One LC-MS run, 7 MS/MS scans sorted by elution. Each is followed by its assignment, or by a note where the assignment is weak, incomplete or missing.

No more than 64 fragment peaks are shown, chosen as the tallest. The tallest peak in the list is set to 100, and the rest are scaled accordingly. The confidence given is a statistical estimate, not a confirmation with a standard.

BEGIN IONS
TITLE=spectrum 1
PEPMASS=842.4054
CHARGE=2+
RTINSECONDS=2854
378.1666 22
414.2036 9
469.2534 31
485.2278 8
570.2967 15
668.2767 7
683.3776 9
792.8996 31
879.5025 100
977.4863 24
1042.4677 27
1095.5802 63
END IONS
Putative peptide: TFEISEPVITPS(ph)QR
Certainty: likely
Not ruled out: TFEISEPVIT(ph)PSQR (unlikely)
The site of the modification is ambiguous.
From protein: Non-structural maintenance of chromosomes element 4 homolog A (NSMCE4A, Q9NXX6) | Observed mass: 1682.796 Da
Assigned peaks (top candidate):
| m/z | ion |
|---|---|
| 879.5025 | y8-H3PO4 |
| 1095.5802 | y10-H3PO4 |
| 469.2534 | y4-H3PO4 |
| 977.4863 | y8 |
| 378.1666 | b3 |
| 570.2967 | y5-H3PO4 |
| 683.3776 | y6-H3PO4 |
| 668.2767 | y5 |

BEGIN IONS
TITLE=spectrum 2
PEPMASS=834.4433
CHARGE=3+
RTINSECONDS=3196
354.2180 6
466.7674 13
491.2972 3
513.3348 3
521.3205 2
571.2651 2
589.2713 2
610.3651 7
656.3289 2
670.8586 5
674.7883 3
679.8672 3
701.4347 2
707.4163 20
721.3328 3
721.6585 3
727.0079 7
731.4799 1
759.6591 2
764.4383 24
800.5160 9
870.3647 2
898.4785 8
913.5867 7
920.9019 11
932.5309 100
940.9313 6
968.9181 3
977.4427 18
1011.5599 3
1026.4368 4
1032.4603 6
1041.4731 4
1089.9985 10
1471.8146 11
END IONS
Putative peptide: S(ph)PPKVPIVIQDDSLPAGPPPQIR
Certainty: probable
Elemental formula: C110H182N29O35P | From protein: SUZ RNA-binding domain-containing (SZRD1, Q7Z422) | Observed mass: 2500.308 Da
Assigned peaks:
| m/z | ion |
|---|---|
| 932.5309 | y9 |
| 764.4383 | y7 |
| 707.4163 | y6 |
| 466.7674 | y9^2 |
| 1471.8146 | b14-H3PO4 |
| 898.4785 | b8 |
| 610.3651 | y5 |
| 913.5867 | b9-H3PO4 |
| 679.8672 | b13-H3PO4^2 |
| 1011.5599 | b9 |
| 491.2972 | b5-H3PO4 |
| 521.3205 | b10-H3PO4^2 |
| 589.2713 | b5 |
| 571.2651 | b5-H2O |
| 701.4347 | b7-H3PO4 |

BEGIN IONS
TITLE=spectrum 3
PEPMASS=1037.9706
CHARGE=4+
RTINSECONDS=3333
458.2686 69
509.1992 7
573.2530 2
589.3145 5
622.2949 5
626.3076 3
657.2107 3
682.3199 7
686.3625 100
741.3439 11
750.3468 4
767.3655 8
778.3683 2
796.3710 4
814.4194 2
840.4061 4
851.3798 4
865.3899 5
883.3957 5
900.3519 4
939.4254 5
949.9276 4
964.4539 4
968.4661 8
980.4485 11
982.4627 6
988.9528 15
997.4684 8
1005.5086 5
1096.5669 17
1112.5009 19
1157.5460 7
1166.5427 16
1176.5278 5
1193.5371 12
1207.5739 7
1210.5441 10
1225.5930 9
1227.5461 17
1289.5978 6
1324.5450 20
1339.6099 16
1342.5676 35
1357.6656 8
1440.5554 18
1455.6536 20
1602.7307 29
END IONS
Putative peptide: QNEPGLQTEDVQKPPLQMDNSVFLDDDS(ph)NQPMPVSR
Certainty: probable
Elemental formula: C171H271N48O66PS2 | From protein: UPF0688 protein C1orf174 (C1orf174, Q8IYL3) | Observed mass: 4147.853 Da
Assigned peaks:
| m/z | ion |
|---|---|
| 686.3625 | y6 |
| 458.2686 | y4 |
| 1342.5676 | y12-H3PO4 |
| 1602.7307 | y14-H3PO4 |
| 1455.6536 | y13-H3PO4 |
| 1112.5009 | b10 |
| 1440.5554 | y12 |
| 1227.5461 | y32^3 |
| 1339.6099 | b12 |
| 1166.5427 | b21-H2O^2 |
| 1193.5371 | b11-H2O |
| 980.4485 | b9-NH3 |
| 997.4684 | b9 |
| 767.3655 | b7 |
| 509.1992 | b5-NH3 |
| 682.3199 | int PPLQMD |
| 1289.5978 | b23-H2O^2 |
| 589.3145 | y5 |
| 622.2949 | b6-NH3 |
| 750.3468 | b7-NH3 |
| 851.3798 | b8-NH3 |
| 814.4194 | y7 |

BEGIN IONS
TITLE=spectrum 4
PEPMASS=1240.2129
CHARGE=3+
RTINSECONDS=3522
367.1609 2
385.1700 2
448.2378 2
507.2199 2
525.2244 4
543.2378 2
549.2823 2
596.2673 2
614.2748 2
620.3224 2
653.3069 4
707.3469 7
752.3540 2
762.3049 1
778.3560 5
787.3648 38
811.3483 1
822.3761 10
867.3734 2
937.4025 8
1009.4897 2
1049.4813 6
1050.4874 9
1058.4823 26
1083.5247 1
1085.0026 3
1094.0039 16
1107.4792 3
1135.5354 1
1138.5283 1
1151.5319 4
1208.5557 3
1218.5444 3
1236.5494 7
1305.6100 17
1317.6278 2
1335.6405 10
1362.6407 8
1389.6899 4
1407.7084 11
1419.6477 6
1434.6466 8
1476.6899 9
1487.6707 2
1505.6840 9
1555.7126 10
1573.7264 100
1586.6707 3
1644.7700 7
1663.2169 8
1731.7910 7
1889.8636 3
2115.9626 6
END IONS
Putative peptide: LAS(ph)PSGSTSS(ph)GLEVVAPEGTSAPGGGPGTLDDSATIC(cam)R
Certainty: unlikely
Not ruled out: LAS(ph)PSGSTS(ph)SGLEVVAPEGTSAPGGGPGTLDDSATIC(cam)R (unlikely); LAS(ph)PSGS(ph)TSSGLEVVAPEGTSAPGGGPGTLDDSATIC(cam)R (unlikely); LAS(ph)PS(ph)GSTSSGLEVVAPEGTSAPGGGPGTLDDSATIC(cam)R (unlikely)
The site of the modification is ambiguous.
Observed mass: 3717.617 Da
Assigned peaks (top candidate):
| m/z | ion |
|---|---|
| 1573.7264 | y16 |
| 787.3648 | y16^2 |
| 1058.4823 | y22^2 |
| 1305.6100 | y12 |
| 1094.0039 | y23^2 |
| 822.3761 | y7 |
| 1555.7126 | y16-H2O |
| 1050.4874 | y9 |
| 1505.6840 | b16-H3PO4 |
| 1476.6899 | y15 |
| 1434.6466 | b15-H3PO4 |
| 937.4025 | y8 |
| 1362.6407 | y13 |
| 1731.7910 | y18 |
| 707.3469 | y6 |
| 1644.7700 | y17 |
| 1049.4813 | y22-H2O^2 |
| 2115.9626 | y22 |
| 1419.6477 | y14 |
| 778.3560 | y16-H2O^2 |
| 653.3069 | y12^2 |
| 1151.5319 | y10 |
| 1085.0026 | y23-H2O^2 |
| 1889.8636 | y20 |
| 1208.5557 | y11 |
| 1107.4792 | b12-H3PO4 |
| 385.1700 | int PEGT |
| 549.2823 | y4 |
| 596.2673 | y11-NH3^2 |
| 543.2378 | int PEGTSA |
| 448.2378 | y3 |
| 620.3224 | y5 |

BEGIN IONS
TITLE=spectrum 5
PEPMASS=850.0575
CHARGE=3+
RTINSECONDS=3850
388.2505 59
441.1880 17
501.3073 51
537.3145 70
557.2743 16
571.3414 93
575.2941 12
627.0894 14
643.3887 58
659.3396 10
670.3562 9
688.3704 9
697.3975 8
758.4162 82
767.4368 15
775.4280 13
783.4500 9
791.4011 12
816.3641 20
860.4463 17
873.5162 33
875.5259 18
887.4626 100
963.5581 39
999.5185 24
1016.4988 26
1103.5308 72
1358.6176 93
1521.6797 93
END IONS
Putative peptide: LSAITMALQYGS(ph)ESEEDAALAAAR
Certainty: probable
Elemental formula: C104H171N28O42PS | From protein: Protein polybromo-1 (PBRM1, Q86U86) | Observed mass: 2547.151 Da
Assigned peaks:
| m/z | ion |
|---|---|
| 887.4626 | y9 |
| 1521.6797 | y15-H3PO4 |
| 1358.6176 | y14-H3PO4 |
| 758.4162 | y8 |
| 1103.5308 | y11 |
| 643.3887 | y7 |
| 501.3073 | y5 |
| 1016.4988 | y10 |
| 783.4500 | b8-H2O |
| 688.3704 | b7 |
| 670.3562 | b7-H2O |

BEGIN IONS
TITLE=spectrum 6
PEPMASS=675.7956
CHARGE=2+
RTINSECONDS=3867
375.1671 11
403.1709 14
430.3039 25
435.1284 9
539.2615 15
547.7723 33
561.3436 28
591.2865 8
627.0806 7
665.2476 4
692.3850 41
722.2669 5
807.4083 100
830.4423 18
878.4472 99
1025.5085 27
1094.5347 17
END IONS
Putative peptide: ASS(ph)FADMMGILK
Certainty: probable
Elemental formula: C55H92N13O20PS2 | From protein: Mitochondrial fission regulator 1-like (MTFR1L, Q9H019) | Observed mass: 1349.577 Da
Assigned peaks:
| m/z | ion |
|---|---|
| 807.4083 | y7 |
| 878.4472 | y8 |
| 692.3850 | y6 |
| 547.7723 | y10-H3PO4^2 |
| 561.3436 | y5 |
| 1025.5085 | y9 |
| 430.3039 | y4 |
| 1094.5347 | y10-H3PO4 |
| 375.1671 | b4-H3PO4 |
| 591.2865 | y11-H3PO4^2 |

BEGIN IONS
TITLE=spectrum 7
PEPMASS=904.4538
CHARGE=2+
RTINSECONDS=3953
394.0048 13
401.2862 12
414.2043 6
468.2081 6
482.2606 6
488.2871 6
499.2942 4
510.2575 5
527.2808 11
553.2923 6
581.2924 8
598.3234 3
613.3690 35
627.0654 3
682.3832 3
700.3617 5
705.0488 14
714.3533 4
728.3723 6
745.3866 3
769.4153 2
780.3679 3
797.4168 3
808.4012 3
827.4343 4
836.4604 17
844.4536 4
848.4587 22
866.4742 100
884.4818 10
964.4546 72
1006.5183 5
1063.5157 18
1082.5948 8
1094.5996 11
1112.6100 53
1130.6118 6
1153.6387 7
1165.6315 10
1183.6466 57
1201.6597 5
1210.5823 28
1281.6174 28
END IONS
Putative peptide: GIENLAFVPSS(ph)PDILR
Certainty: confident
Elemental formula: C78H127N20O27P | From protein: Solute carrier organic anion transporter family member 4C1 (SLCO4C1, Q6ZQN7) | Observed mass: 1806.893 Da
Assigned peaks:
| m/z | ion |
|---|---|
| 866.4742 | y8-H3PO4 |
| 964.4546 | y8 |
| 1183.6466 | y11-H3PO4 |
| 1112.6100 | y10-H3PO4 |
| 613.3690 | y5 |
| 1281.6174 | y11 |
| 1210.5823 | y10 |
| 1063.5157 | y9 |
| 401.2862 | y3 |
| 527.2808 | b5 |
| 581.2924 | b6-NH3 |
| 414.2043 | b4 |
| 510.2575 | b5-NH3 |
| 827.4343 | b8-NH3 |
| 499.2942 | y4-NH3 |
| 844.4536 | b8 |
| 745.3866 | b7 |
| 682.3832 | y6-H3PO4 |
| 780.3679 | y6 |
| 598.3234 | b6 |
| 769.4153 | y7-H3PO4 |

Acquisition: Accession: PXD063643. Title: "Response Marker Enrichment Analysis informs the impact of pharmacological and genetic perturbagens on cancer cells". The origin of the sample is Homo sapiens. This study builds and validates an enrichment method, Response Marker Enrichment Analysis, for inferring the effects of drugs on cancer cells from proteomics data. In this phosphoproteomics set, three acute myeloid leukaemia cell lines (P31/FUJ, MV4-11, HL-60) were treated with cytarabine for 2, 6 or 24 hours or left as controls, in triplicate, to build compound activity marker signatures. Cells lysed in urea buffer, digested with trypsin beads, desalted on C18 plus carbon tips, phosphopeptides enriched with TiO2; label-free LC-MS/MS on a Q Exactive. Sample details: strain: P31/FUJ; material: acute myeloid leukaemia cell line cells; health: acute myeloid leukaemia; treatment: cytarabine; dose: 2 µM; time: 2 h; extract: phosphopeptide enrichment (TiO2). The sample was digested using trypsin. Mass spectrometer: Q Exactive.